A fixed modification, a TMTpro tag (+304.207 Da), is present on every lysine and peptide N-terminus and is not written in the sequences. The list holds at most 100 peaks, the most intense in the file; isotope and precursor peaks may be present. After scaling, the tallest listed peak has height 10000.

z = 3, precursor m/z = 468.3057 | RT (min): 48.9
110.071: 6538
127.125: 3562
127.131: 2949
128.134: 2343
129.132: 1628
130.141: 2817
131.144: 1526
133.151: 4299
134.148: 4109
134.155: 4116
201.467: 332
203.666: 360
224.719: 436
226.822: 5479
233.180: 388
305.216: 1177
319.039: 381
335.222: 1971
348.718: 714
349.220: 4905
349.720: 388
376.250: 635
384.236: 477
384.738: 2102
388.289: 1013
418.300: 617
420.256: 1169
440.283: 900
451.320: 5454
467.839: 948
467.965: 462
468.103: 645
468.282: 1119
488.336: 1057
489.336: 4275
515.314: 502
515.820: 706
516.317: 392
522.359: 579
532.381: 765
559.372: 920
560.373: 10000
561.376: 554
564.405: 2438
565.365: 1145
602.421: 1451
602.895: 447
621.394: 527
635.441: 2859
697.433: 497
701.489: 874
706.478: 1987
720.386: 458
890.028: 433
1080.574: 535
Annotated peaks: y1 +K = 451.320, y2 +I = 564.405, y3 +A = 635.441, y4 +A = 706.478, b1 +L = 418.300, b2 +A = 489.336, b3 +A = 560.373, b4 +H = 697.433, b4^2 = 349.220, b5^2 +A = 384.738, b6^2 +A = 420.256, a3 = 532.381, immonium H = 110.071, tag ion = 305.216, reporter ion = 127.125, reporter ion = 127.131, reporter ion = 128.134, reporter ion = 129.132, reporter ion = 130.141, reporter ion = 131.144, reporter ion = 133.151, reporter ion = 134.148, reporter ion = 134.155, b4^2 isotope = 349.720, b3 isotope = 561.376
First choice: LAAHAAIK
Chance of being right: 99%
Chemical formula: C52[13C]14H113N13[15N]4O15 | Mass error: -0.0 ppm | Matched intensity: 74% | Backbone bonds with an ion: 7 of 7 | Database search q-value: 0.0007 | Neutral mass: 1401.895 Da

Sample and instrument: Proteins were subjected to digestion with trypsin. Source instrument: Orbitrap Fusion Lumos.